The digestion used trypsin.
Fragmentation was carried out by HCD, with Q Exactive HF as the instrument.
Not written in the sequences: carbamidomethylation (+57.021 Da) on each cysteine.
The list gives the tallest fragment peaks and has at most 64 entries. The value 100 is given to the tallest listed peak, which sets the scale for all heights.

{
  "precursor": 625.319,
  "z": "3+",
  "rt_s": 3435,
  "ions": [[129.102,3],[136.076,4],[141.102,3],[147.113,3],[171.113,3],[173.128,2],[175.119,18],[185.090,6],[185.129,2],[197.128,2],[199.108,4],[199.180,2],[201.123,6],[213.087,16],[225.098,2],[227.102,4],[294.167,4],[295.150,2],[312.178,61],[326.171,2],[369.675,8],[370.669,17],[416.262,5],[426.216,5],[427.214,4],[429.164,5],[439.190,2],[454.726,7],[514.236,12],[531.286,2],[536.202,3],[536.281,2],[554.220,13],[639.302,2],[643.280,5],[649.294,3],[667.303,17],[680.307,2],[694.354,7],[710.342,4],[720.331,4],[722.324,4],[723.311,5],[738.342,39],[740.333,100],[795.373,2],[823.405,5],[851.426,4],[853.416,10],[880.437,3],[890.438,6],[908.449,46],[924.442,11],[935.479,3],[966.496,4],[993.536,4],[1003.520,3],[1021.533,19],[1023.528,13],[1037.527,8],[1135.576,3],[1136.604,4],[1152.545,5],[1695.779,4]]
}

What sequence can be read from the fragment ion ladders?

The neutral mass of the precursor (m/z 625.319, 3+) is 1872.935 Da.

The y series goes from the C-terminus, and its starting value is water plus a proton (19.018):
y1 175.119: +156.101 = R
y2 312.178: +137.059 = H
y4 514.236: +202.058 = a gap that fits A + M, or D + S (order open)
y5 643.280: +129.044 = E
y6 740.333: +97.053 = P
y7 853.416: +113.083 = L/I
y8 966.496: +113.080 = L/I
y9 1023.528: +57.032 = G
y10 1136.604: +113.076 = L/I
From the last y ion up to MH+: 737.34 = an unassigned stretch

b ions, from the N-terminus, starting at a proton (1.007):
b2 225.098: +224.091 = a gap that fits H + S (order open)
b4 439.190: +214.092 = a gap that fits D + V (order open)
b5 554.220: +115.030 = D
b6 667.303: +113.083 = L/I
b7 738.342: +71.039 = A
b8 851.426: +113.084 = L/I
b9 908.449: +57.023 = G
b10 1021.533: +113.084 = L/I

Partial sequence: <gap 224.091><gap 214.092>DLALGLLPE<gap 202.058>HR. Read L as L or I.

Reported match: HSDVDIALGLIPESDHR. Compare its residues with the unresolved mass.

Gap 224.091 -> HS (224.091)
Gap 214.092 -> DV (214.095)
Gap 202.058 -> SD (202.059)
Its calculated mass is 1872.933 Da, and the precursor gives 1872.935.

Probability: 99%
Ion assignments: internal-LG at 171.113 | y1 at 175.119 | internal-IA at 185.129 | internal-PE-CO at 199.108 | b2 at 225.098 | internal-PE at 227.102 | y2-H2O at 294.167 | y2-NH3 at 295.150 | y2 at 312.178 | b7++ at 369.675 | y6++ at 370.669 | b8++ at 426.216 | y7++ at 427.214 | internal-PESD at 429.164 | b4 at 439.190 | b9++ at 454.726 | y4 at 514.236 | b5 at 554.220 | y5 at 643.280 | b6-H2O at 649.294 | b6 at 667.303 | a7 at 710.342 | b7-H2O at 720.331 | y6-H2O at 722.324 | y6-NH3 at 723.311 | b7 at 738.342 | y6 at 740.333 | b8 at 851.426 | y7 at 853.416 | b9-H2O at 890.438 | b9 at 908.449 | y8 at 966.496 | a10 at 993.536 | b10-H2O at 1003.520 | b10 at 1021.533 | y9 at 1023.528 | y10 at 1136.604